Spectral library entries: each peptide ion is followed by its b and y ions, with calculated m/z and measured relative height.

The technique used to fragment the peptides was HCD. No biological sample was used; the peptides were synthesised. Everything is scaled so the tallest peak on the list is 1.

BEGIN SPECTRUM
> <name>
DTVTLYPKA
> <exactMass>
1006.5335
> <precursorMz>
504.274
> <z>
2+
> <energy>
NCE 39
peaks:
217.08[0.23] = b2
218.15[0.23] = y2
315.20[1.00] = y3
316.15[0.01] = b3
417.20[0.03] = b4
478.27[0.21] = y4
591.35[0.04] = y5
692.40[0.12] = y6
791.47[0.05] = y7
END SPECTRUM

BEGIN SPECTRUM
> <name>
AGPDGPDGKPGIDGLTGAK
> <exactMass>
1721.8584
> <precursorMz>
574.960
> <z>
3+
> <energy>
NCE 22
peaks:
129.07[0.03] = b2
226.12[0.03] = b3
341.15[0.27] = b4
398.17[0.20] = b5
464.76[0.20] = y10++
557.32[0.17] = y12++
661.35[0.07] = y7
663.36[0.93] = y14++
691.87[1.00] = y15++
749.38[0.30] = y16++
795.36[0.07] = b9
797.91[0.20] = y17++
826.42[0.07] = y18++
928.51[0.13] = y10
END SPECTRUM

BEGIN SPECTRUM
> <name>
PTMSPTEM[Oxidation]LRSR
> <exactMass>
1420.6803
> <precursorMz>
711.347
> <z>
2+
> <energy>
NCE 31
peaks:
175.12[0.74] = y1
199.11[1.00] = b2
262.15[0.26] = y2
330.15[0.29] = b3
417.18[0.71] = b4
503.26[0.29] = y8++
546.78[0.18] = y9++
612.30[0.35] = y10++
624.29[0.12] = b11++
662.82[0.32] = y11++
678.37[0.24] = y5
744.32[0.15] = b7
1005.51[0.41] = y8
1092.55[0.15] = y9
1247.58[0.15] = b11
END SPECTRUM

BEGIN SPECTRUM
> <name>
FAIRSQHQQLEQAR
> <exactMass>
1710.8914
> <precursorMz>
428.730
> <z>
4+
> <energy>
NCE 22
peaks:
175.12[0.04] = y1
219.11[0.09] = b2
246.16[0.09] = y2
308.67[0.02] = y5++
323.51[0.02] = b8+++
366.19[0.18] = b9+++
374.21[0.36] = y3
403.89[0.03] = b10+++
420.73[0.08] = b7++
436.73[0.03] = y7++
446.90[0.05] = b11+++
460.91[0.02] = y11+++
484.76[0.08] = b8++
498.60[0.63] = y12+++
503.26[0.25] = y4
505.26[0.02] = y8++
522.28[1.00] = y13+++
548.79[0.50] = b9++
605.33[0.17] = b10++
616.34[0.09] = y5
669.85[0.08] = b11++
703.39[0.01] = b6
744.40[0.03] = y6
END SPECTRUM

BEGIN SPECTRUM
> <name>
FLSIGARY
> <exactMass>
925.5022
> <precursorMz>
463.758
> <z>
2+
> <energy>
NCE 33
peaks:
182.08[0.02] = y1
261.16[0.11] = b2
348.19[0.04] = b3
409.22[0.02] = y3
466.24[0.22] = y4
579.32[0.13] = y5
666.36[1.00] = y6
779.44[0.11] = y7
END SPECTRUM

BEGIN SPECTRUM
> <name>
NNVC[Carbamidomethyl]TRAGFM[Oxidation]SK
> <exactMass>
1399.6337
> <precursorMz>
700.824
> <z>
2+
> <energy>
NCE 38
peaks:
147.11[0.18] = y1
229.09[1.00] = b2
234.14[0.32] = y2
328.16[0.23] = b3
381.18[0.06] = y3
510.74[0.02] = b9++
528.25[0.02] = y4
537.25[0.04] = y9++
585.27[0.04] = y5
586.78[0.07] = y10++
643.80[0.04] = y11++
656.31[0.05] = y6
745.34[0.05] = b6
812.41[0.05] = y7
816.38[0.02] = b7
873.40[0.07] = b8
913.46[0.07] = y8
1020.47[0.13] = b9
1073.49[0.20] = y9
1172.56[0.09] = y10
END SPECTRUM

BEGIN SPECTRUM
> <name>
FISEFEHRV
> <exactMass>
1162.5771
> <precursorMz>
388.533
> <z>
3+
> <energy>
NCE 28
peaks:
206.13[0.06] = y3++
261.16[0.07] = b2
270.65[0.01] = y4++
274.19[0.13] = y2
344.18[0.41] = y5++
408.70[0.15] = y6++
411.25[0.66] = y3
452.22[0.74] = y7++
477.23[0.01] = b4
508.76[0.13] = y8++
540.29[0.48] = y4
687.36[1.00] = y5
816.40[0.18] = y6
903.43[0.34] = y7
END SPECTRUM

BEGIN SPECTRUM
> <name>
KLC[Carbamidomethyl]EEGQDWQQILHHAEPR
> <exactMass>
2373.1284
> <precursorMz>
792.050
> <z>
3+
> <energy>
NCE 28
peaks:
272.17[1.00] = y2
472.25[0.14] = y4
609.31[0.43] = y5
707.87[0.29] = y11++
746.37[0.43] = y6
857.92[0.14] = y14++
859.45[0.29] = y7
960.41[0.29] = b8
987.47[0.29] = b16++
1051.99[0.71] = b17++
1066.98[0.43] = y17++
1123.52[0.29] = y18++
END SPECTRUM

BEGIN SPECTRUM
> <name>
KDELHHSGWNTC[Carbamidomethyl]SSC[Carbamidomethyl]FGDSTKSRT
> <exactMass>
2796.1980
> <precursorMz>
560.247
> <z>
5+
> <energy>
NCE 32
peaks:
276.17[0.08] = y2
340.19[0.17] = y6++
363.20[0.17] = y3
426.21[0.33] = y8++
435.87[0.25] = b11+++
491.29[0.08] = y4
499.75[0.58] = y9++
545.76[0.25] = b9++
579.76[0.67] = y10++
602.78[0.83] = b10++
623.28[0.67] = y11++
653.30[0.33] = b11++
666.80[1.00] = y12++
679.37[0.17] = y6
746.81[0.25] = y13++
851.42[0.33] = y8
998.49[0.17] = y9
END SPECTRUM

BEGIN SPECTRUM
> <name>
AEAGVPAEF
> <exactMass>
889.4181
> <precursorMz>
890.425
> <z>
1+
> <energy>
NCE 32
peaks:
166.09[0.04] = y1
201.09[0.23] = b2
272.12[0.07] = b3
295.13[0.16] = y2
329.15[0.19] = b4
366.17[0.10] = y3
428.21[0.06] = b5
463.22[1.00] = y4
525.27[0.02] = b6
562.29[0.02] = y5
596.30[0.01] = b7
725.35[0.01] = b8
END SPECTRUM

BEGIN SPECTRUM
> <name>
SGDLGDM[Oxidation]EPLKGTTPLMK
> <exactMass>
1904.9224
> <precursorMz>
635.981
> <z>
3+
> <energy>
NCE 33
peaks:
145.06[0.31] = b2
147.11[0.16] = y1
260.09[1.00] = b3
278.15[0.16] = y2
373.17[0.03] = b4
391.24[0.01] = y3
438.25[0.03] = y8++
488.29[0.16] = y4
543.32[0.10] = y10++
589.34[0.02] = y5
607.84[0.01] = y11++
681.36[0.14] = y12++
690.39[0.02] = y6
738.88[0.12] = y13++
747.41[0.15] = y7
767.39[0.83] = y14++
823.93[0.19] = y15++
875.50[0.05] = y8
881.44[0.08] = y16++
909.95[0.03] = y17++
1085.64[0.12] = y10
END SPECTRUM

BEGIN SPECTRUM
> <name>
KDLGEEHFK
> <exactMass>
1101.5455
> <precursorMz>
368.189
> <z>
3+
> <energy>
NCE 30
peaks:
147.11[0.32] = y1
216.12[0.13] = y3++
244.13[0.14] = b2
272.14[0.06] = b5++
280.64[0.05] = y4++
294.18[0.39] = y2
336.66[0.03] = b6++
345.17[0.02] = y5++
357.21[0.06] = b3
373.68[0.16] = y6++
405.19[0.04] = b7++
414.23[0.09] = b4
430.22[0.17] = y7++
431.24[0.31] = y3
478.73[0.03] = b8++
487.73[0.13] = y8++
543.28[0.07] = b5
560.28[0.24] = y4
672.32[0.06] = b6
689.33[0.10] = y5
746.35[1.00] = y6
END SPECTRUM